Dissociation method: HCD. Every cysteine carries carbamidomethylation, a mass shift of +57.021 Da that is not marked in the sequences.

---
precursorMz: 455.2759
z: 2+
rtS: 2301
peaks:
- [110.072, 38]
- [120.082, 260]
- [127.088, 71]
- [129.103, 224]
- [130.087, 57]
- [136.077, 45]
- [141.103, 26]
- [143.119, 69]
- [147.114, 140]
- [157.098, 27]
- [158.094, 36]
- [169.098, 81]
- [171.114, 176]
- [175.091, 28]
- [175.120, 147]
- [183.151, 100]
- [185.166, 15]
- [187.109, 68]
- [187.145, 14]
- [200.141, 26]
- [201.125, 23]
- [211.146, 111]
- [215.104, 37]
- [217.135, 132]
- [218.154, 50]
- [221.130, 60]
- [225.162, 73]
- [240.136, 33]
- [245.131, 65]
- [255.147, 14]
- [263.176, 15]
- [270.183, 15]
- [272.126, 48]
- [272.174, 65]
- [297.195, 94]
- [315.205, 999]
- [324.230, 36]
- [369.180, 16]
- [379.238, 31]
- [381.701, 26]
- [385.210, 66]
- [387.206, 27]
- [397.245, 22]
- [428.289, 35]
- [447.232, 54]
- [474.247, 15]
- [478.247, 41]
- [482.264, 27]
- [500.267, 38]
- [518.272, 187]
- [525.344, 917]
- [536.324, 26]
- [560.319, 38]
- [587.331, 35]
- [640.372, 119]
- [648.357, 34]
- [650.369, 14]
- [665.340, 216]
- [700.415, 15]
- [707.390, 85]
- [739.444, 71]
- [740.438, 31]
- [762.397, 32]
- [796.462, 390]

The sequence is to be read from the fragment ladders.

For the precursor at m/z 455.2759 in charge state 2+, the neutral mass is 908.537 Da.

y series, C-terminal residue first, counted from water plus a proton (19.018):
y1 147.114: +128.096 = K
y2 218.154: +71.040 = A
y3 315.205: +97.051 = P
y4 428.289: +113.084 = L/I
y5 525.344: +97.055 = P
y6 640.372: +115.028 = D
y7 739.444: +99.072 = V
y8 796.462: +57.018 = G
MH+ - last y ion: 113.08 = L/I

Reading the b ions from the N-terminus, with a proton (1.007) as the start:
b2 171.114: +170.107 = maybe A + V, or G + L/I; order not shown
b3 270.183: +99.069 = V
b4 385.210: +115.027 = D
b5 482.264: +97.054 = P

We match the spectrum to IGVDPLPAK, calculated mass 908.533 Da. The masses do not tell L from I, so that choice is not read from the ladders.

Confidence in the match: very strong
Ion assignments:
y1-H2O	129.103
y1-NH3	130.087
int. PA-CO	141.103
a2	143.119
y1	147.114
int. GV	157.098
int. PA	169.098
b2	171.114
int. PL-CO	183.151
int. VD-CO	187.109
y2-H2O	200.141
y2-NH3	201.125
int. PL	211.146
int. VD	215.104
y2	218.154
y5++	263.176
b3	270.183
int. GVD	272.126
y3-H2O	297.195
y3	315.205
int. GVDP	369.180
int. PLPA	379.238
b4	385.210
y4	428.289
b5	482.264
y5	525.344
y6	640.372
y7	739.444
y8	796.462